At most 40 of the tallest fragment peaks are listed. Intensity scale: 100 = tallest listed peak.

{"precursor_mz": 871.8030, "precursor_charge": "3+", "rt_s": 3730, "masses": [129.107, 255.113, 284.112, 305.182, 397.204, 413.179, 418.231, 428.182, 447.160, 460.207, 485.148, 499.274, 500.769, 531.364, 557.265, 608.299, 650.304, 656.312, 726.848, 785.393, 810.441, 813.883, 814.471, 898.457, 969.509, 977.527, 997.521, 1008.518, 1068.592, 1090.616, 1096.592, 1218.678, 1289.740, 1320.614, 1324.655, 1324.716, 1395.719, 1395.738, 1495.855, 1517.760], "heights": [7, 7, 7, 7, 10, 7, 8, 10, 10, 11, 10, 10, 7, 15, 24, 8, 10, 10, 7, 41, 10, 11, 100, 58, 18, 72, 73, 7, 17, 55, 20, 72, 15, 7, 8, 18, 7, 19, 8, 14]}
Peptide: REVGDVEIVVNNAGAIYPADLLSAK - 90%
Formula: C115H189N31O38
Theoretical neutral mass: 2612.3810 Da
Mass error: +2.4 ppm
Cleavages seen: 10 of 24
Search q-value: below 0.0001
Taxon: Mus musculus
Neutral mass: 2612.387 Da
Peaks accounted for: 305.182: y_3 | 499.274: b_9(2+) | 557.265: b_5 | 785.393: b_7 | 814.471: y_8 | 898.457: b_8 | 977.527: y_9 | 997.521: b_9 | 1090.616: y_10 | 1096.592: b_10 | 1218.678: y_12 | 1395.719: b_13

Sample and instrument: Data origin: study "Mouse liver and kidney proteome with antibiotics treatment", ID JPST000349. Source species: Mus musculus. Protein digestion was performed with trypsin. The instrument used was TripleTOF 5600.